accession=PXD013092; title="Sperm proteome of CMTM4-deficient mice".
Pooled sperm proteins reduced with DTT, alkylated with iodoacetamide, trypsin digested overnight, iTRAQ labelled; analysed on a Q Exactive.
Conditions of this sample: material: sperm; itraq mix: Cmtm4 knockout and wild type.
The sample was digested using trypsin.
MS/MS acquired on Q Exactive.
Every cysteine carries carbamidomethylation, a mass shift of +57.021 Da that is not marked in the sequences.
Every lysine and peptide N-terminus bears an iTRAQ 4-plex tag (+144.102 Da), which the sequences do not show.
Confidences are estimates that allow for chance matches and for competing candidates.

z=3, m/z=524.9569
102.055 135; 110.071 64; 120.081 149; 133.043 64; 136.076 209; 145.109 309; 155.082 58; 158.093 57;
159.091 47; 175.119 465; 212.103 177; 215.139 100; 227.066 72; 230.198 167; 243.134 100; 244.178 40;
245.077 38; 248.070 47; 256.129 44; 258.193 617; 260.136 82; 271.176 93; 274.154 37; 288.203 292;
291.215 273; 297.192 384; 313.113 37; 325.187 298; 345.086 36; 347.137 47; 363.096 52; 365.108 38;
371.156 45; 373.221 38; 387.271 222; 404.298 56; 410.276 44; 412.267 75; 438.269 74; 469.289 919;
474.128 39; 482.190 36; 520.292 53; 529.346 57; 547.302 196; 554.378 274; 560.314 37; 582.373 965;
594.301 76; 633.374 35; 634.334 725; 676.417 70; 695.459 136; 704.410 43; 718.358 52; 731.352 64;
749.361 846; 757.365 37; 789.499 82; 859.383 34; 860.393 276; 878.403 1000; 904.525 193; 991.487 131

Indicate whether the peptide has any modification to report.
No reportable modification.

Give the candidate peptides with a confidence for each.
IPGGIIEDSCVLR
Probability: 99%

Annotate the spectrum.
ion	m/z
y7	878.403
b5	582.373
b4	469.289
y6	749.361
y5	634.334
b1	258.193
y1	175.119
cleaved tag	145.109
internal PGGI	325.187
y2	288.203
y7-H2O	860.393
a5	554.378
y3	387.271
y4	547.302
internal PGG	212.103
a1	230.198
b6	695.459
immonium E	102.055
y8	991.487
internal IE	243.134
internal IE-CO	215.139
y2-NH3	271.176
b3	412.267
internal PGGII	438.269
internal ED-H2O	227.066
immonium C(cam)	133.043
y6-H2O	731.352
internal PG	155.082
y1-NH3	158.093
internal DSC	363.096
internal SC	248.070
internal SCV	347.137
internal ED	245.077
y4++	274.154
internal DSC-H2O	345.086